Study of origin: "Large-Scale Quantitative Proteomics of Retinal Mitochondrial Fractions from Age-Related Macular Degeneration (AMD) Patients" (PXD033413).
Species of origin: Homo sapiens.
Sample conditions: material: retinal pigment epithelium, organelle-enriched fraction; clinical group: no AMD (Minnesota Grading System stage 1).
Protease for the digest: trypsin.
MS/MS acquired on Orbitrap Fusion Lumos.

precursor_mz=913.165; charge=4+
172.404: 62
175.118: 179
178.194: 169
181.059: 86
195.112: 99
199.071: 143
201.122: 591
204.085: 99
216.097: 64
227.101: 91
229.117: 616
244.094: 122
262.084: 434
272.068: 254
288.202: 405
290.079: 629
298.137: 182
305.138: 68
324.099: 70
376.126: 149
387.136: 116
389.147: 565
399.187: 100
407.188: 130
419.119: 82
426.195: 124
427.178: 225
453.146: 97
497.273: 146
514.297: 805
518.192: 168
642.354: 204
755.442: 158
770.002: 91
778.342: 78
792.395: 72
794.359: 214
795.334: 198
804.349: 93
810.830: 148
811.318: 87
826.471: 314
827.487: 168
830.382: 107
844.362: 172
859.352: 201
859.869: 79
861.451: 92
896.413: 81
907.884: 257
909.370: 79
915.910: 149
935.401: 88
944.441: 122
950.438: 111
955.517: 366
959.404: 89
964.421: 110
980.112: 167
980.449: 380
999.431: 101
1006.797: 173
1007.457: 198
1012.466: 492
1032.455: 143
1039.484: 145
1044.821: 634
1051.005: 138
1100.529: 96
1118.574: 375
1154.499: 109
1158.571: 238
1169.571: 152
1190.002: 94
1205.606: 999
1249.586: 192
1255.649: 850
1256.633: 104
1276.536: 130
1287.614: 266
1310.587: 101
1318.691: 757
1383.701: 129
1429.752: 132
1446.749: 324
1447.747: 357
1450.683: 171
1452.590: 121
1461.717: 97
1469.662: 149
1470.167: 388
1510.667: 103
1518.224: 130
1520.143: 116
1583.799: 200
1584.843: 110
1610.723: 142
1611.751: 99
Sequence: VEC[Carbamidomethyl]EPPPDTQC[Carbamidomethyl]HVTC[Carbamidomethyl]QQHQLSYEALQPELR
Certainty: 99%
Intensity explained: 57%
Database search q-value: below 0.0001
Protein: Plexin-B1 (PLXNB1, O43157)
Observed mass: 3648.631 Da
Order taken from the database: V1-E2, P7-H12, T14-Q17, P27-E28
Assignments: 175.118 = y1, 195.112 = internal PP, 201.122 = a2, 227.101 = internal EP, 229.117 = b2, 262.084 = internal TC[Carbamidomethyl], 272.068 = internal EC[Carbamidomethyl]-H2O, 288.202 = y2, 290.079 = internal EC[Carbamidomethyl], 389.147 = b3, 407.188 = internal PPPD, 419.119 = internal EC[Carbamidomethyl]E, 497.273 = y4-NH3, 514.297 = y4, 518.192 = b4, 642.354 = y5, 755.442 = y6, 792.395 = y13++, 826.471 = y7, 955.517 = y8, 980.112 = y24+++, 980.449 = y24+++ isotope, 1012.466 = y25+++, 1044.821 = y26+++, 1051.005 = y17++, 1100.529 = y18++, 1118.574 = y9, 1205.606 = y10, 1318.691 = y11, 1446.749 = y12, 1447.747 = y12 isotope, 1469.662 = y24++, 1470.167 = y24++ isotope, 1518.224 = y25++, 1583.799 = y13